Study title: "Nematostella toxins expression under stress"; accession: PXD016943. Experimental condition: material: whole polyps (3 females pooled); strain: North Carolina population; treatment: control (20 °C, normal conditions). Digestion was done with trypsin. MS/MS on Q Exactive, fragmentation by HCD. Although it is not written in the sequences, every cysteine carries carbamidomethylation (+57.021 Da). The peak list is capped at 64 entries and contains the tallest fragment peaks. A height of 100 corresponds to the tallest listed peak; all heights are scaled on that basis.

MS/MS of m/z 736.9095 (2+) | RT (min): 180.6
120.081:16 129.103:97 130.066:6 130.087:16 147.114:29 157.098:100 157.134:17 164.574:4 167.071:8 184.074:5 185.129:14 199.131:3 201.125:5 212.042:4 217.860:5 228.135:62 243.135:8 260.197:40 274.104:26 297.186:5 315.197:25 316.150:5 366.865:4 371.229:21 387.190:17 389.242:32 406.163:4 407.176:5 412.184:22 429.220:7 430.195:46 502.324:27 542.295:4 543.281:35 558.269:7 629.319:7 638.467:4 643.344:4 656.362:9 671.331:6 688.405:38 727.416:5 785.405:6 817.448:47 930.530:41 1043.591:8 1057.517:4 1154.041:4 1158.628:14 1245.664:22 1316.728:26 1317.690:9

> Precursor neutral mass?
M = (m/z − 1.00728) × 2 = 1471.804 Da.

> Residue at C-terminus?
Residue: lysine (K).

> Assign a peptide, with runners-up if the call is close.
1. (carb)-LASDLLEWIEIK | 90%

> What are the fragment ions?
m/z 157.098: b1+
m/z 129.103: a1+
m/z 228.135: b2+
m/z 817.448: y6+
m/z 430.195: b4+
m/z 930.530: y7+
m/z 260.197: y2+
m/z 688.405: y5+
m/z 543.281: b5+
m/z 389.242: y3+
m/z 147.114: y1+
m/z 502.324: y4+
m/z 274.104: ASD internal
m/z 1316.728: y11+
m/z 412.184: b4-H2O+
m/z 1245.664: y10+
m/z 371.229: y3-H2O+
m/z 387.190: ASDL internal
m/z 130.087: y1-NH3+
m/z 1158.628: y9+
m/z 656.362: b6+
m/z 243.135: LE internal
m/z 785.405: b7+
m/z 316.150: SDL internal
m/z 542.295: LLEW internal